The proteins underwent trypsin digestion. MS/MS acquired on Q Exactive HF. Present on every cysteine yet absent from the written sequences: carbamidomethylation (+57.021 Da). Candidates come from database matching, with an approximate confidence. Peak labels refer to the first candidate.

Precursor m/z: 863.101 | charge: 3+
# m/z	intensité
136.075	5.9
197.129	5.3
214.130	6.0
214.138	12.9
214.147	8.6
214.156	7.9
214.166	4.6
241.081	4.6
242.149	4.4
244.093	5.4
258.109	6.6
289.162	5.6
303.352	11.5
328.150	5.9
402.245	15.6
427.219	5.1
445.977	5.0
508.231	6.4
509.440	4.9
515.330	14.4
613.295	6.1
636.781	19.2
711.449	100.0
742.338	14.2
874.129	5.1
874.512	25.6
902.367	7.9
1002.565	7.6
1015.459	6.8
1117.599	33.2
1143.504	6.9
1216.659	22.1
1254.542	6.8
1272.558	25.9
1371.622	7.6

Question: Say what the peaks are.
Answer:
289.162	y2 +NR
402.245	y3 +L
515.330	y4 +L
711.449	y6 +PV
874.512	y7 +Y
1002.565	y8 +Q
1117.599	y9 +D
1216.659	y10 +V
328.150	b3 +TPE
427.219	b4 +V
613.295	b5 +W
742.338	b6 +E
902.367	b7 +C
1015.459	b8 +L
1143.504	b9 +Q
1272.558	b10 +E
1371.622	b11 +V
1254.542	b10-18
197.129	int. PV
214.156	int. LQ-28
242.149	int. LQ
244.093	int. DQ
258.109	int. QE
136.075	imm. Y

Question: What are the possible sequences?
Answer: TPEVWECLQEVVDQYPVLLNR, 99%

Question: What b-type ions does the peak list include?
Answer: b3, b4, b5, b6, b7, b8, b9, b10 and b11.